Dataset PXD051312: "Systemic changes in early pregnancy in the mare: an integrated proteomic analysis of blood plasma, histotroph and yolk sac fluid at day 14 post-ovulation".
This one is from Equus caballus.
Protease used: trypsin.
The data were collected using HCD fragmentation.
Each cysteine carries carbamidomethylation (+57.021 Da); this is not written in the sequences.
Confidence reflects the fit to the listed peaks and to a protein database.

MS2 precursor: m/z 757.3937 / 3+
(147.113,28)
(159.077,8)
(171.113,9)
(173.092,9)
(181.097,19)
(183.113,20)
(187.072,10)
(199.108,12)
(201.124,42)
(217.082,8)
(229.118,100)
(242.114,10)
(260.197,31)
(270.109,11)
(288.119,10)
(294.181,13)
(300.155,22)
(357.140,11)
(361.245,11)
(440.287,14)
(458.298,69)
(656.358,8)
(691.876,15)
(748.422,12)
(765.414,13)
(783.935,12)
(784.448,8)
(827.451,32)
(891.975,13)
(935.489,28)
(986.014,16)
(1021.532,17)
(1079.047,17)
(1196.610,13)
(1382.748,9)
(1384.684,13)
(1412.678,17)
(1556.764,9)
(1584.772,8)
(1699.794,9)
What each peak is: y1 +K (147.113); y2 +L (260.197); y3 +T (361.245); y4 +P (458.298); y7 +SGY (765.414); y12++ (656.358); y13 +A (1382.748); y13++ (691.876); y14++ +L (748.422); y15++ +A (783.935); y16++ +S (827.451); y17++ +E (891.975); y18++ +S (935.489); y19++ +T (986.014); y20++ +A (1021.532); y21++ +D (1079.047); b2 +ID (229.118); b3 +A (300.155); y4-H2O (440.287); a2 (201.124); int SA (159.077); int PT-CO (171.113); int AT (173.092); int PT-H2O (181.097); int DA (187.072); int PT (199.108); int SE (217.082); int DAT-H2O (270.109); int DAT (288.119)
Proposed sequence: IDATSESALASRFGVSGYPTLK [0.99]
Chemical formula: C100H160N26O34 | Share of listed intensity explained: 82% | Cleavages seen: 15 of 21 | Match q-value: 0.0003 | Taxon: Equus caballus | Precursor neutral mass: 2269.159 Da | Stretches of unproven order: S11-V15, S16-Y18